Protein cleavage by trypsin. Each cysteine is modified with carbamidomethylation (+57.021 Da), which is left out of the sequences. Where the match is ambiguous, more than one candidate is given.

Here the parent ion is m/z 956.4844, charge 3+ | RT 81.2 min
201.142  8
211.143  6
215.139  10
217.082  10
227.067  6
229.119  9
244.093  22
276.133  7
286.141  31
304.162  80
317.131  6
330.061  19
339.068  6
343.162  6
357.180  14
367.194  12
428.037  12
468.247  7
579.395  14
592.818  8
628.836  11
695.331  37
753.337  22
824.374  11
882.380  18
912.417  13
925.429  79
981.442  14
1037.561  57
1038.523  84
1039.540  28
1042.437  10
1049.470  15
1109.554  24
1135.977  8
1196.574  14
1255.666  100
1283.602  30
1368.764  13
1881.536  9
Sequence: RVPLLEVDDFALSESSAITEYLDER
Confidence in the match: 99%
Other contenders: nothing close
Modifications: none
Theoretical neutral mass: 2866.4236 Da
Precursor error: +2.7 ppm
Share of listed intensity explained: 66%
Neutral mass: 2866.431 Da
Order not shown by the fragments: R1-L5, E6-D9, S13-E14, Y21-D23, E24-R25
Identified fragments:
- 1255.666: b11
- 1038.523: y8
- 304.162: y2
- 925.429: y7
- 1037.561: b9
- 695.331: y5
- 1283.602: y11
- 1109.554: y9
- 1196.574: y10
- 579.395: b5
- 1368.764: b12
- 824.374: y6
- 217.082: SE internal
- 215.139: IT internal
- 229.119: EV internal
- 592.818: b10 2+
- 211.143: PL internal